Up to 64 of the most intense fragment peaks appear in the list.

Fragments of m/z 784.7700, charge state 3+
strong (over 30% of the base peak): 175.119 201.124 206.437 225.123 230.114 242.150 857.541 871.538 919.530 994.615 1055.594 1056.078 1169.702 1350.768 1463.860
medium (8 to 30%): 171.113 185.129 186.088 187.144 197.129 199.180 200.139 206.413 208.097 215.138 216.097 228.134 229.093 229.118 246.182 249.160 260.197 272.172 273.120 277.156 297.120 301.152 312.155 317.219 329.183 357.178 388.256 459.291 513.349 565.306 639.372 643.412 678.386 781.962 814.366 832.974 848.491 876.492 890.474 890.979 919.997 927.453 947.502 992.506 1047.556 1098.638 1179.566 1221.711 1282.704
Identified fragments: 246.182 y2 | 317.219 y3 | 388.256 y4 | 459.291 y5 | 643.412 y7 | 857.541 y9 | 994.615 y10 | 1221.711 y12 | 1350.768 y13 | 1463.860 y14 | 781.962 y15++ | 919.530 y18++ | 1055.594 y21++ | 242.150 b2 | 329.183 b3 | 225.123 b2-NH3 | 312.155 b3-NH3 | 273.120 int. QSG | 357.178 int. IEN
Peptide: IQSGQSSTVIENIHTIIAAAAVK isolated at M+1
Posterior probability: 85%
Alternatives: anything else, 15%
Calculated monoisotopic mass: 2350.2856 Da
Intensity explained: 37%
Bond coverage: 14 of 22
Protein: Ubiquitin carboxyl-terminal hydrolase 24 (USP24, Q9UPU5)
Residues: 481-503
Observed mass: 2351.288 Da (M+1 peak)

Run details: The sample was sourced from Homo sapiens. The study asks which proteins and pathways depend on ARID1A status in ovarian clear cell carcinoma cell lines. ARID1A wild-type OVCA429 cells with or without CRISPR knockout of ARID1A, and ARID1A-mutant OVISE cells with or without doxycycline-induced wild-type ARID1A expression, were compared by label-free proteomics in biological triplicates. Sample details: strain: OVISE; material: cultured cells; genotype: ARID1A mutant with tet-inducible wild-type ARID1A; treatment: vehicle (DMSO); time: 96 h; medium: RPMI 1640 with 10% fetal calf serum. Protein cleavage by trypsin. The technique used to fragment the peptides was HCD.